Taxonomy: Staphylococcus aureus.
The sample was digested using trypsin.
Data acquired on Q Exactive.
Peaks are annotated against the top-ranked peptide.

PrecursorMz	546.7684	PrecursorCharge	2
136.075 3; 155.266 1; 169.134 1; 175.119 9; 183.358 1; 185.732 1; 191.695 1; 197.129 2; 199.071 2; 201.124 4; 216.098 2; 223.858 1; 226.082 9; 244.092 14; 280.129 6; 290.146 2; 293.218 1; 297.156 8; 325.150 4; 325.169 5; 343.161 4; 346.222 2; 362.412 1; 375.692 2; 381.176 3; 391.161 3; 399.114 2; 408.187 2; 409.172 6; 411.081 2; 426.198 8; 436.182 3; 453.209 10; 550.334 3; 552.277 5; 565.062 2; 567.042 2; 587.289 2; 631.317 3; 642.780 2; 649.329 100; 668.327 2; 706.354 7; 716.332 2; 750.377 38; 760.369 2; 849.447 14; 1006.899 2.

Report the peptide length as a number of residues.
Residue count: 9.

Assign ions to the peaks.
136.075 -> Y immonium, 169.134 -> PV-CO internal, 175.119 -> y1, 197.129 -> PV internal, 201.124 -> VT internal, 216.098 -> a2, 226.082 -> b2-H2O, 244.092 -> b2, 290.146 -> y2, 325.150 -> b3-H2O, 325.169 -> y5++, 343.161 -> b3, 375.692 -> y6++, 426.198 -> b4-H2O, 436.182 -> y3-NH3, 453.209 -> y3, 552.277 -> y4, 631.317 -> y5-H2O, 649.329 -> y5, 750.377 -> y6, 849.447 -> y7

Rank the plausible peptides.
ENVTPVYDR
Probability correct: 99%
Runners-up: n/a